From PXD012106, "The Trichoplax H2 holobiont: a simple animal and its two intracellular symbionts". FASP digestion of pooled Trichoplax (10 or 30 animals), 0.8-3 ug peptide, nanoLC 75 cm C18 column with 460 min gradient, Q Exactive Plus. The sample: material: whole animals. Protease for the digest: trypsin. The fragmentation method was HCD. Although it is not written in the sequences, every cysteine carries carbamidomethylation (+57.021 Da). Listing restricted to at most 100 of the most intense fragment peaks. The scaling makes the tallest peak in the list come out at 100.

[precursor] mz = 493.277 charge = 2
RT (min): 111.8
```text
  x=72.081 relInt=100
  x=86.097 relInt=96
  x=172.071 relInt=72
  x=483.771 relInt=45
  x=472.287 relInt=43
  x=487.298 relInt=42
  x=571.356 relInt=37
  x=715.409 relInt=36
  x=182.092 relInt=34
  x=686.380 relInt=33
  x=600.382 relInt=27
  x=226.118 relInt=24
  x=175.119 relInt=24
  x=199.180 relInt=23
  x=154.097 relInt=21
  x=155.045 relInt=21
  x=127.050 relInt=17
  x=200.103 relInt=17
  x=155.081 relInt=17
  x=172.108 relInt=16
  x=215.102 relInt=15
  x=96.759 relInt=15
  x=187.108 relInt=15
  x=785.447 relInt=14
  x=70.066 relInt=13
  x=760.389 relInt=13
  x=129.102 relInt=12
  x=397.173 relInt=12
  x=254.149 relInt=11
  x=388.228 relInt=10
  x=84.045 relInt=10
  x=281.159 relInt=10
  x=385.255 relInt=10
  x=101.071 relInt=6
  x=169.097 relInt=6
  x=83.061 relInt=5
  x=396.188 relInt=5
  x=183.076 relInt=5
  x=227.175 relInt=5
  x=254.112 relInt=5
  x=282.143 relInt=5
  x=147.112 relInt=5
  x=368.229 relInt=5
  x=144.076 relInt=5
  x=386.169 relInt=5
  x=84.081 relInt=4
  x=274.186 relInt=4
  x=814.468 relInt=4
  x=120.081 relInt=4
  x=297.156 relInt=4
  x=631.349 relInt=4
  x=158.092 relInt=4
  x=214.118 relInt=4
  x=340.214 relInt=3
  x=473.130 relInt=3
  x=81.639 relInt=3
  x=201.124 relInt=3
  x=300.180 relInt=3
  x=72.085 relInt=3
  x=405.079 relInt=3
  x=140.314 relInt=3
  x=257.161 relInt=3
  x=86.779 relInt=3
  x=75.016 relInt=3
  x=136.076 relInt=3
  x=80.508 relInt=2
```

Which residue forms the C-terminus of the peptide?
R (arginine).

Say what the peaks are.
175.119 [y1], 274.186 [y2], 388.228 [y3], 487.298 [y4], 600.382 [y5], 715.409 [y6], 814.468 [y7], 172.071 [b2], 386.169 [b4], 158.092 [y1-NH3], 257.161 [y2-NH3], 155.045 [b2-NH3], 254.112 [b3-NH3], 144.076 [a2], 187.108 [internal VD-CO], 214.118 [internal NV], 215.102 [internal VD], 72.081 [V immonium], 86.097 [L/I immonium]

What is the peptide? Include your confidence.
{"GNVDIVNVR": "98%"}

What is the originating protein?
Lysosome-associated membrane glycoprotein 1 (TRIADDRAFT_51428, B3RJ67, Trichoplax adhaerens), residues 208 to 216.

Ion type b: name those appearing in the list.
b2 and b4.

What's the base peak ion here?
m/z 72.081 corresponds to V immonium, i.e. the immonium ion of valine.

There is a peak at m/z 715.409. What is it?
Peak at m/z 715.409, assigned y6: the last 6 residues (DIVNVR), charge 1+.